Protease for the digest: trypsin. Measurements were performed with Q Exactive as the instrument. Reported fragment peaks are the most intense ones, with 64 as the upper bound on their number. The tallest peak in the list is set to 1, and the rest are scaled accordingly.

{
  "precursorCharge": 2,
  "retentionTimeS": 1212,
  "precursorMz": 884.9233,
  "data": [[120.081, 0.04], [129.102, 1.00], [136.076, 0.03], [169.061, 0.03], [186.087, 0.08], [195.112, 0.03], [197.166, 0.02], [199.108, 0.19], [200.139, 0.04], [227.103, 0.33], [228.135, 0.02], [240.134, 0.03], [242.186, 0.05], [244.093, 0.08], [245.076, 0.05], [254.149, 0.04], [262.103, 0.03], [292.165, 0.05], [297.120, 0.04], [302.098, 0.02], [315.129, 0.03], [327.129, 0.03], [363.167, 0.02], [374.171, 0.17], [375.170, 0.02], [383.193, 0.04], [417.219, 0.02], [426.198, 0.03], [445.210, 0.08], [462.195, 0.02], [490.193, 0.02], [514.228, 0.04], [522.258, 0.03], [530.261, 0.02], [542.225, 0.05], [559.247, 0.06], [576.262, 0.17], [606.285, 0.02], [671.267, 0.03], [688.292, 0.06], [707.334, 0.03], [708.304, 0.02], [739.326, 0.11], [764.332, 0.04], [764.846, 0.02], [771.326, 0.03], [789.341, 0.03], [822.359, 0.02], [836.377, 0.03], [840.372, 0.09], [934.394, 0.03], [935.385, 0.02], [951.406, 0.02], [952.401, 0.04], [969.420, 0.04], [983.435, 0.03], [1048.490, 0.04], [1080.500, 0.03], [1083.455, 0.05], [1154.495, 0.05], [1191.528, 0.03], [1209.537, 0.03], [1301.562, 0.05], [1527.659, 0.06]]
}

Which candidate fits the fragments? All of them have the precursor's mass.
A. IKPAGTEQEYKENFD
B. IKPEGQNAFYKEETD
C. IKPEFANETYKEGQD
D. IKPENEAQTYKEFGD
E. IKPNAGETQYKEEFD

Option C.

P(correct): 98%
Assignments: 262.10 = y2, 576.26 = y5, 739.33 = y6, 840.37 = y7, 969.42 = y8, 1083.46 = y9, 1154.50 = y10, 1301.56 = y11, 1527.66 = y13, 764.33 = y13(2+), 242.19 = b2, 244.09 = y2-H2O, 245.08 = y2-NH3, 302.10 = y3-NH3, 822.36 = y7-H2O, 951.41 = y8-H2O, 297.12 = internal ANE-H2O, 315.13 = internal ANE, 374.17 = internal PEF, 445.21 = internal PEFA, 462.20 = internal EFAN, 522.26 = internal ETYK, 559.25 = internal PEFAN, 688.29 = internal PEFANE, 120.08 = immonium F, 136.08 = immonium Y